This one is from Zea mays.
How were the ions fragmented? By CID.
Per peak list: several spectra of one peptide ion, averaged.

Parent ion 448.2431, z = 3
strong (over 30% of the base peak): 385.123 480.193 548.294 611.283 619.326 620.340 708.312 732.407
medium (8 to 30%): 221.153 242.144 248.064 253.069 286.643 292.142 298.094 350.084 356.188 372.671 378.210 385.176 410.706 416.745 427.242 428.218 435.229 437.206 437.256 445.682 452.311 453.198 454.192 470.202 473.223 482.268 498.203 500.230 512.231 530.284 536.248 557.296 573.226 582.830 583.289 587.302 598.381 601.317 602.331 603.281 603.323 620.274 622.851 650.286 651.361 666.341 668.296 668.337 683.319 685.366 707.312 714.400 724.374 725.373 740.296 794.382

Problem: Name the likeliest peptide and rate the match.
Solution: C[Carbamidomethyl]HSLIIATGATAK (0.99)

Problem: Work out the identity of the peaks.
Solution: 298.09 = b2 | 385.12 = b3 | 470.20 = a4 | 480.19 = b4-H2O | 498.20 = b4 | 530.28 = y6-H2O | 548.29 = y6 | 582.83 = y12-H2O^2+ | 583.29 = a5 | 601.32 = y7-H2O | 611.28 = b5 | 619.33 = y7 | 620.34 = y7 isotope | 714.40 = y8-H2O | 724.37 = b6 | 732.41 = y8

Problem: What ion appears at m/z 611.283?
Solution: The identity of the m/z 611.283 peak is b5: the first 5 residues (CHSLI), charge 1+.

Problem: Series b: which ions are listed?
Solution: b2, b3, b4, b5 and b6.

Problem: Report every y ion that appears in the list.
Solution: y6, y7 and y8.